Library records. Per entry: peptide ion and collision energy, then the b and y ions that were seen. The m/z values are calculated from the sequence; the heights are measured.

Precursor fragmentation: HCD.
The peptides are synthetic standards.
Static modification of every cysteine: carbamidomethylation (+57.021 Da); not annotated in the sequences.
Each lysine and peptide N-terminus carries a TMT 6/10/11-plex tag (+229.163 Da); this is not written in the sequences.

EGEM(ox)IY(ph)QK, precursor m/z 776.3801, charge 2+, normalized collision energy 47
359.213 73 b1
376.276 65 y1
416.234 42 b2
504.334 35 y2
545.277 100 b3
692.312 7 b4
747.364 16 y3
860.448 8 y4

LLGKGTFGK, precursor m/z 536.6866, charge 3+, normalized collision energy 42
343.254 100 b1
376.276 60 y1
433.297 47 y2
435.812 8 b4^2
456.338 38 b2
464.323 8 b5^2
513.360 12 b3
514.847 14 b6^2
548.350 9 y6^2
576.861 54 y7^2
580.366 37 y3
588.381 8 b7^2
616.892 3 b8^2
633.403 64 y8^2
681.413 15 y4
738.435 44 y5
1095.693 4 y6
1265.798 4 y8

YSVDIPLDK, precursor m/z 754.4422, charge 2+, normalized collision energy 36
376.276 55 y1
393.234 21 b1
480.266 19 b2
491.303 10 y2
579.334 8 b3
604.387 3 y3
694.361 100 b4
701.440 67 y4
807.445 29 b5
814.524 22 y5
904.498 3 b6
929.551 8 y6
1017.582 2 b7
1028.619 4 y7
1115.651 9 y8
1132.609 10 b8

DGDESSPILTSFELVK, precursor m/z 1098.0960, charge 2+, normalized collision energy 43
345.197 38 b1
376.276 79 y1
402.219 10 b2
475.344 32 y2
517.246 100 b3
588.428 26 y3
646.288 34 b4
717.471 12 y4
733.320 38 b5
820.352 55 b6
864.539 5 y5
917.405 11 b7
951.571 8 y6
1030.489 33 b8
1052.619 8 y7
1143.573 13 b9
1165.703 6 y8
1375.840 6 y10

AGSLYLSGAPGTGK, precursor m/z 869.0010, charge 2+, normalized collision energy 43
301.207 43 b1
358.229 36 b2
376.276 24 y1
433.297 31 y2
445.261 100 b3
534.345 10 y3
558.345 67 b4
591.366 9 y4
688.419 71 y5
721.408 45 b5
759.456 6 y6
816.478 8 y7
834.492 15 b6
903.510 12 y8
921.524 10 b7
978.546 13 b8
1016.594 3 y9
1049.583 7 b9
1179.657 2 y10

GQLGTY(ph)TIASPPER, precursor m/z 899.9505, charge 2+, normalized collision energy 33
175.119 34 y1
287.192 18 b1
401.214 9 y3
415.250 44 b2
498.267 100 y4
528.334 33 b3
585.299 25 y5
656.336 13 y6
686.403 8 b5
769.420 4 y7
870.468 7 y8
929.433 5 b6
1030.481 10 b7
1113.498 4 y9
1143.565 12 b8
1214.602 22 b9
1271.567 24 y11
1301.634 17 b10
1384.651 13 y12
1624.782 7 b13

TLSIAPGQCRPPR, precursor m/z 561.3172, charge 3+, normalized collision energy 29
175.119 30 y1
263.166 2 y4^2
272.172 7 y2
331.218 21 b1
343.182 4 y5^2
369.224 52 y3
407.211 3 y6^2
435.722 2 y7^2
444.302 21 b2
484.248 39 y8^2
519.767 14 y9^2
525.326 4 y4
531.334 100 b3
576.309 8 y10^2
619.825 22 y11^2
644.418 68 b4
657.364 28 b10^2
676.367 28 y12^2
685.356 3 y5
705.890 2 b11^2
715.455 70 b5
754.416 12 b12^2
813.415 2 y6
869.529 5 b7
967.489 21 y8
1038.526 9 y9
1151.610 2 y10
1238.642 3 y11

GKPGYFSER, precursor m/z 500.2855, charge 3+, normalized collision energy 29
175.119 100 y1
287.192 3 b1
304.162 3 y2
322.728 51 b2^2
391.194 2 y3
428.203 5 y7^2
481.297 31 b5^2
538.262 3 y4
554.831 33 b6^2
598.347 23 b7^2
606.832 3 y8^2
662.869 74 b8^2
855.400 10 y7

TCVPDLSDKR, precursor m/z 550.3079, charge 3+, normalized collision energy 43
175.119 23 y1
266.692 100 y2^2
324.206 4 y3^2
331.218 13 b1
367.722 2 y4^2
424.264 50 y5^2
491.249 40 b2
530.303 7 y7^2
532.377 12 y2
579.838 2 y8^2
590.317 22 b3
659.853 2 y9^2
734.436 1 y4
737.902 2 b9^2
802.397 20 b5
847.520 4 y5
962.547 1 y6
1059.600 8 y7
1117.540 3 b8

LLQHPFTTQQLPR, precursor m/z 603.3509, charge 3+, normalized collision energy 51
175.119 15 y1
272.172 19 y2
343.254 100 b1
361.232 2 b4^2
385.256 4 y3
456.338 66 b2
513.314 4 y4
584.397 45 b3
641.373 3 y5
721.456 5 b4
742.421 6 y6
843.468 7 y7
990.537 4 y8
1087.589 2 y9

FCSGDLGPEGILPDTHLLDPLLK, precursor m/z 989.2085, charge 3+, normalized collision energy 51
350.252 5 y4^2
376.276 40 y1
377.239 28 b1
489.360 22 y2
537.269 22 b2
602.444 6 y3
624.301 9 b3
681.323 9 b4
699.497 23 y4
796.350 100 b5
814.524 1 y5
909.434 14 b6
966.455 27 b7
1063.508 1 b8
1192.551 3 b9
1249.572 3 b10